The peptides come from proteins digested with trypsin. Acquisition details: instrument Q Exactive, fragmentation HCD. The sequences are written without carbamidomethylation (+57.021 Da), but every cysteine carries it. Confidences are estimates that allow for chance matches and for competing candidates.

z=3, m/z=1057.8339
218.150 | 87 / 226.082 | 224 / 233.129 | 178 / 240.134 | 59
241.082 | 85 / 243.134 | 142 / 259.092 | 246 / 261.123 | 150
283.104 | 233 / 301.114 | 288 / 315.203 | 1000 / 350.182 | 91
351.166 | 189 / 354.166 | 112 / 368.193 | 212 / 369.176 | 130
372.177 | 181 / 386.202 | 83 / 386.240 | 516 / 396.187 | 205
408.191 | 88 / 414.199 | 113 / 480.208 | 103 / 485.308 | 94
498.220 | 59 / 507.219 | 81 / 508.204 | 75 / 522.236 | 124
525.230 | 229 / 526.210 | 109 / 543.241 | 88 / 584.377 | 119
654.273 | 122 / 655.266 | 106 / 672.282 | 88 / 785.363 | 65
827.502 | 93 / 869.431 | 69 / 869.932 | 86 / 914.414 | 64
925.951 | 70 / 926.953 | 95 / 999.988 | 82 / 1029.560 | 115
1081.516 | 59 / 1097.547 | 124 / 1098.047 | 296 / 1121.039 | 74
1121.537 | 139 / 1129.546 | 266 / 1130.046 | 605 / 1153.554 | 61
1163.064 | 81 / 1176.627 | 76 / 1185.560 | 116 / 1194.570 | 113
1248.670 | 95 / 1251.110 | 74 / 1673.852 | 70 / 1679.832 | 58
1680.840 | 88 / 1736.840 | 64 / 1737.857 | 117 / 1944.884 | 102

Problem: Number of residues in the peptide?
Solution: Length: 29 residues.

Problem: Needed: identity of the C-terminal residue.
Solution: Lysine, written K.

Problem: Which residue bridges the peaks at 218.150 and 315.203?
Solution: Gap: 97.053 | Match: proline (P) | Residue mass: 97.053

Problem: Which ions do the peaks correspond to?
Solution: 218.150 y2 +AK; 315.203 y3 +P; 386.240 y4 +A; 485.308 y5 +V; 584.377 y6 +V; 827.502 y8 +KD; 1029.560 y10 +SD; 1176.627 y11 +F; 1679.832 y16; 1736.840 y17 +G; 925.951 y18(2+) +N; 1129.546 y21(2+) +PYF; 301.114 b3 +ENG; 414.199 b4 +L; 543.241 b5 +E; 672.282 b6 +E; 785.363 b7 +L; 914.414 b8 +E; 1097.547 y21-64(2+); 1121.039 y21-17(2+); 1185.560 y22-17(2+); 226.082 b2-18; 283.104 b3-18; 396.187 b4-18; 525.230 b5-18; 526.210 b5-17; 654.273 b6-18; 386.202 a4; 233.129 int(PY-28); 240.134 int(APA); 241.082 int(EE-18); 243.134 int(LE); 259.092 int(EE); 261.123 int(PY); 354.166 int(LEE-18); 372.177 int(LEE); 408.191 int(PYF); 522.236 int(PYFN); 1098.047 y21-64(2+) M+1; 1121.537 y21-17(2+) M+1; 1130.046 y21(2+) M+1; 1680.840 y16 M+1; 1737.857 y17 M+1

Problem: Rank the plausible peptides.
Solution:
1. ENGLEELEPYFNGPTSM(+15.99)AFSDKDVVAPAK, 99%

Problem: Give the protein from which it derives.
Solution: Large ribosomal subunit protein uL10 (rplJ, A3DIZ2, Acetivibrio thermocellus), residues 68 to 96.

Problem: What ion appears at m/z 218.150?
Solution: The ion at m/z 218.150 is y2, corresponding to the last 2 residues (AK), charge 1+.

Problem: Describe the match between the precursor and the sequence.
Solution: theoretical_mz=1057.8324; error=+1.4 ppm.

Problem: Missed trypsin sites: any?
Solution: 1, on the C-terminal side of K22.